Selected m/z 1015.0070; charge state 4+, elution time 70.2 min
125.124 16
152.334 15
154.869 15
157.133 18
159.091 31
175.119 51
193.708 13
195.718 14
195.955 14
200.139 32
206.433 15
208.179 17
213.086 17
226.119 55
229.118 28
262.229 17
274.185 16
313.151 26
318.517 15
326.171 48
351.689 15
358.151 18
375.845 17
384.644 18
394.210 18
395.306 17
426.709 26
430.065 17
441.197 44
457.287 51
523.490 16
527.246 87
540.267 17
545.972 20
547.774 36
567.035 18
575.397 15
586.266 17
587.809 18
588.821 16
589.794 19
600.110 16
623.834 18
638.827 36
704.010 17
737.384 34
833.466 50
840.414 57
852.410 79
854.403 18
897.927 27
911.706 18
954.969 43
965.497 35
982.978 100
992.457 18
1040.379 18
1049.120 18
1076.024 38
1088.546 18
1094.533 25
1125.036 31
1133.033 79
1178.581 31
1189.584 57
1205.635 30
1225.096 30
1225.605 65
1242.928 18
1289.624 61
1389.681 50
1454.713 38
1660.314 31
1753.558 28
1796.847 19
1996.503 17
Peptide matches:
1) ALPQSVDPLDIETVEAINWGLDSYSHKEDASAFPGKR as its M+1 isotope	0.90
Modifications: none
Molecular formula: C180H275N47O60
Calculated monoisotopic mass: 4054.9912 Da
Intensity explained: 45%
Backbone bonds with an ion: 13 of 36
Protein's organism: Homo sapiens
Observed mass: 4055.999 Da (M+1 peak)
Peak assignments:
  157.133 a2
  159.091 immonium W
  175.119 y1
  313.151 int(PQS)
  326.171 int(DPL)
  358.151 int(NWG)
  441.197 int(DPLD)
  457.287 y4
  527.246 int(PQSVD)
  833.466 y8
  840.414 y15^2
  897.927 y16^2
  982.978 y18^2
  1076.024 y19^2
  1133.033 y20^2
  1189.584 y21^2
  1205.635 y11
  1225.096 y22^2
  1225.605 y22^2 M+1
  1289.624 y23^2
  1389.681 y25^2

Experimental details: The sample material stems from Homo sapiens. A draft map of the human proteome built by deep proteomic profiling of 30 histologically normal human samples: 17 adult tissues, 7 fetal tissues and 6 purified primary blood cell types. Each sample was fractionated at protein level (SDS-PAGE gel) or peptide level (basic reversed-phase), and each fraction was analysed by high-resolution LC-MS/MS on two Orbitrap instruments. Experimental condition: clinical group: histologically normal; time: fetal; material: ovary; extract: basic reversed-phase peptide fractionation; method: basic reversed-phase fractionation, LTQ Orbitrap Elite; fraction: 20. Digest: trypsin. The technique used to fragment the peptides was HCD.